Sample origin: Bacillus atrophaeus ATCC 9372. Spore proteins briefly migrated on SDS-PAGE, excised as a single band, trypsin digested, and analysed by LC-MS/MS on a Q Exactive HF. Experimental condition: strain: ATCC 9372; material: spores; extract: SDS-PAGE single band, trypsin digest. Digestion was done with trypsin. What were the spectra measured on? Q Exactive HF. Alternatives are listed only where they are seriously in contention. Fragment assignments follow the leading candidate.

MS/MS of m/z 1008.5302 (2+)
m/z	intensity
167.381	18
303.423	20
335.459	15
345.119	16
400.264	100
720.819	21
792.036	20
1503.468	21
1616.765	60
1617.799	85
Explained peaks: 400.264: y3 +PRK | 1616.765: b14
Possible peptides: {"AVRETLAEKPNEYDPRK": "60%"}
Neutral mass: 2015.046 Da